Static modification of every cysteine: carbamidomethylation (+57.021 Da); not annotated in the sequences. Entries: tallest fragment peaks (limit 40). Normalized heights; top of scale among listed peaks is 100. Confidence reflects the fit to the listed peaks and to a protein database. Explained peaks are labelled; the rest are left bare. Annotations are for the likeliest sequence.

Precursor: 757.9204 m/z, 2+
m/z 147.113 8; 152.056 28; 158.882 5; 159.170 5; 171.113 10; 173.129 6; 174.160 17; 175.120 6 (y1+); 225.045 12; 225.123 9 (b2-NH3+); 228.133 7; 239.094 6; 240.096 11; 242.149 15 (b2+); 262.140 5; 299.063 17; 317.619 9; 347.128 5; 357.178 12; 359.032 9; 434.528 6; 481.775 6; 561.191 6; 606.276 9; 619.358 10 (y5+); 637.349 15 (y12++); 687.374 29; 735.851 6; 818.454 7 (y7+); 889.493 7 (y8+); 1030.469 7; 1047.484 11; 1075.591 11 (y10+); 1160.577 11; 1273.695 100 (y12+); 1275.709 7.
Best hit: LQPTSVAAQFSPLR (0.90)
Molecular formula: C68H111N19O20; Error: +0.6 ppm; Matched intensity: 40%; Backbone bonds with an ion: 6 of 13; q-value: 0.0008; Protein: uS12 prolyl 3-hydroxylase (C17G10.1, Q09973); Neutral mass: 1513.826 Da

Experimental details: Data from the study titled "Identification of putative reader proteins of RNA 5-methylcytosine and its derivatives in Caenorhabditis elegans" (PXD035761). The sample under study is from Caenorhabditis elegans. Sample conditions: material: whole worm lysate, RNA bait pulldown; time: gravid adult; medium: NGM plates with E. coli HB101. Digestion: trypsin. Measurements were performed with Q Exactive as the instrument. Multiply charged fragments may be listed at their singly charged m/z, since the data were charge-deconvoluted.